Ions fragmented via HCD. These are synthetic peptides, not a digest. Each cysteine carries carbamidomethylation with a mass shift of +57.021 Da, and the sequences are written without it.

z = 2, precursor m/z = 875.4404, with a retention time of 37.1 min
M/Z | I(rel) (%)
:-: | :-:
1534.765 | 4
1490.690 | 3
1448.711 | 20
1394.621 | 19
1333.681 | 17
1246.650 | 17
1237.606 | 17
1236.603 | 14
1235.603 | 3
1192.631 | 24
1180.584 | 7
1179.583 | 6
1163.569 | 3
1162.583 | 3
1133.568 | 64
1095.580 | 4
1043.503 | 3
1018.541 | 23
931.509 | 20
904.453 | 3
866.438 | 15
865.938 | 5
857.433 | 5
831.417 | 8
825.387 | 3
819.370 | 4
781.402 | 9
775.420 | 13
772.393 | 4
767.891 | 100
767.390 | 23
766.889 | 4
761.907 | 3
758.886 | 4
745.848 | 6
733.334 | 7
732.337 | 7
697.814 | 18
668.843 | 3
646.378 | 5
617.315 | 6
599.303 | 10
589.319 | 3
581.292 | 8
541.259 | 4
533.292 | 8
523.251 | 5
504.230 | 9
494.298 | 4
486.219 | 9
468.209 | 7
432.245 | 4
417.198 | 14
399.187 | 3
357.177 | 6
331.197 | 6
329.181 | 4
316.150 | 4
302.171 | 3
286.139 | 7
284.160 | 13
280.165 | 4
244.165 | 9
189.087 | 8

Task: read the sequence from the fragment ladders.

Taking the precursor at m/z 875.4404 with its charge of 2+, we get a neutral mass of 1748.866 Da.

The y ions, taken from the C-terminus, build up from water plus a proton (19.018):
y2 244.165: +225.147 = tentatively K + P, order unknown
y3 331.197: +87.032 = S
y4 432.245: +101.048 = T
y5 533.292: +101.047 = T
y6 646.378: +113.086 = L/I
y7 775.420: +129.042 = E
y(n) 931.509: +156.089 = tentatively R, or G + V, order unknown
y(n) 1018.541: +87.032 = S
y(n) 1133.568: +115.027 = D
y(n) 1246.650: +113.082 = L/I
y(n) 1333.681: +87.031 = S
y(n) 1448.711: +115.030 = D
Whole peptide (MH+) minus the last y ion: 301.16 = a gap, not read here

b series, read from the N-terminus, starting from a proton (1.007):
b2 189.087: +188.080 = tentatively G + M, or S + T, order unknown
b3 302.171: +113.084 = L/I
b4 417.198: +115.027 = D
b5 504.230: +87.032 = S
b6 617.315: +113.085 = L/I
b7 732.337: +115.022 = D
b8 819.370: +87.033 = S

These steps get as far as [188.080 Da]LDSLDS[156.089 Da]ELTTS[225.147 Da], leaving the gaps open. Mass does not tell L from I, so L stands for either.

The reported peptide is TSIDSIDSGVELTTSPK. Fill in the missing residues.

188.080 = TS (calculated 188.080)
156.089 = GV (calculated 156.090)
225.147 = PK (calculated 225.148)
The peptide's calculated mass is 1748.868 Da.

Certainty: 99%
Assignments:
mz,ion
244.165,y2
331.197,y3
432.245,y4
533.292,y5
646.378,y6
775.420,y7
931.509,y9
1018.541,y10
1133.568,y11
1246.650,y12
1333.681,y13
1448.711,y14
781.402,y15^2
189.087,b2
302.171,b3
417.198,b4
504.230,b5
617.315,b6
732.337,b7
819.370,b8
772.393,y15-H2O^2
284.160,b3-H2O
399.187,b4-H2O
486.219,b5-H2O
599.303,b6-H2O
589.319,a6
866.438,precursor-H2O^2
286.139,internal GVE
316.150,internal SID